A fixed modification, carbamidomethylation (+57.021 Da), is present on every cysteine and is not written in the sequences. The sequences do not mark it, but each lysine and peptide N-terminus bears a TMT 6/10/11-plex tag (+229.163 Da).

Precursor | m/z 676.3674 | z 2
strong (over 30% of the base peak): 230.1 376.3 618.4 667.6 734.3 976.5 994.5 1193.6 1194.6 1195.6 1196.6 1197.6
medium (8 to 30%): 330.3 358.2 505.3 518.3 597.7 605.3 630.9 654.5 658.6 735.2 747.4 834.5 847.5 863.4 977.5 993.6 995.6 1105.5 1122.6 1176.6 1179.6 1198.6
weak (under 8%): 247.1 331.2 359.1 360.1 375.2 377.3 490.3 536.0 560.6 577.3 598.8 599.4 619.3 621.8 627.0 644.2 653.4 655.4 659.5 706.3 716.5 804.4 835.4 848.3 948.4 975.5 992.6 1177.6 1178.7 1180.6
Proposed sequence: QCSELEK
Estimated probability: 98%
PTMs: only the fixed ones
Molecular formula: C51[13C]8H100N12[15N]2O19S
Mass error: -1.2 ppm
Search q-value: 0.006
Source protein: Rootletin (Crocc, Q8CJ40)
Position in protein: 188-194
Protein's organism: Mus musculus
Observed mass: 1350.720 Da
Identified fragments: y1 = 376.3, y2 = 505.3, y3 = 618.4, y4 = 747.4, y5 = 834.5, y6 = 994.5, b1 = 358.2, b2 = 518.3, b3 = 605.3, b4 = 734.3, b5 = 847.5, b6 = 976.5, b4-H2O = 716.5, a1 = 330.3, a2 = 490.3, a3 = 577.3, a4 = 706.3, a6 = 948.4, p-H2O²⁺ = 667.6, b1 13C = 359.1, y1 13C = 377.3, y3 13C = 619.3, b4 13C = 735.2, y5 13C = 835.4, b5 13C = 848.3, y6 13C = 995.6

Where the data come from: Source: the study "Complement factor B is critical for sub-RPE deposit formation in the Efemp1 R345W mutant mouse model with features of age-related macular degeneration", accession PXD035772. In terms of species, the sample is from Mus musculus. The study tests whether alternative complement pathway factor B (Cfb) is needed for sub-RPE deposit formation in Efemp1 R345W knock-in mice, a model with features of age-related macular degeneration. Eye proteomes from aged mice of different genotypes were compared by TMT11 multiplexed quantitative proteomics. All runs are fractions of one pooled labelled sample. The protease used was trypsin. Precursors were fragmented using CID; instrument: Orbitrap Fusion Lumos. Fragment m/z values are accurate only to about 0.5.